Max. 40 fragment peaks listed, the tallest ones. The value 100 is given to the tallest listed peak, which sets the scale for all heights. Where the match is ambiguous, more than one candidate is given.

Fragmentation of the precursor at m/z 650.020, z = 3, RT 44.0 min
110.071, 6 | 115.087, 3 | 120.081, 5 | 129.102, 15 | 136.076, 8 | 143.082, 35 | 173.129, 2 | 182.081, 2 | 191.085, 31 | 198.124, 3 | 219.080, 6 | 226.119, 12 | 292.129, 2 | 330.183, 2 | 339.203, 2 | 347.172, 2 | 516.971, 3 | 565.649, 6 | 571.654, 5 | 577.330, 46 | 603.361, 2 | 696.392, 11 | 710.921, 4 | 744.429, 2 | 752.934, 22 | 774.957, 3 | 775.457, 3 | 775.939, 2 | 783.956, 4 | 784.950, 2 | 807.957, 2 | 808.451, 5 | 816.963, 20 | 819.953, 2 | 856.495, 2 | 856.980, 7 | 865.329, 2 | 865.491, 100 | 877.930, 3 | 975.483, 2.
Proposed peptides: {"SMPQLGERSGVIRVKQY": 0.90}
PTMs: none; Chemical formula: C84H142N26O25S; Monoisotopic mass: 1947.0360 Da; Matched intensity: 72%; Protein's organism: Homo sapiens; Order not shown by the fragments: S1-M2, G6-E7, R8-K15
Assigned peaks: 136.076 imm. Y, 182.081 y1, 191.085 a2, 198.124 internal-PQ-CO, 219.080 b2, 226.119 internal-PQ, 292.129 y2-H2O, 339.203 internal-PQL, 577.330 y15^3, 603.361 y10^2, 696.392 y12^2, 752.934 y13^2, 807.957 y14-H2O^2, 808.451 y14-NH3^2, 816.963 y14^2, 819.953 b15^2, 856.980 y15-NH3^2, 865.491 y15^2

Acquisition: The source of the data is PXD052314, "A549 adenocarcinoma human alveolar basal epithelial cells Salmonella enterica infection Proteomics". Species listed for the study: Escherichia coli and Homo sapiens. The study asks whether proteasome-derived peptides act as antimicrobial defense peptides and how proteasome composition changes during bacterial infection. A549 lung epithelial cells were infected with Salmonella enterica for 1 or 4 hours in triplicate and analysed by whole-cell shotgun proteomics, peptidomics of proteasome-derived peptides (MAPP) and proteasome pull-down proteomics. A549 cells infected with Salmonella enterica; MAPP proteasome-peptide isolation, proteasome pull-down and whole-cell extract; trypsin digestion for shotgun; label-free LC-MS/MS on Orbitrap Exploris 480. Sample details: strain: A549; material: cells. The peptides were analyzed without enzymatic digestion. MS/MS on Orbitrap Exploris 480, fragmentation by HCD.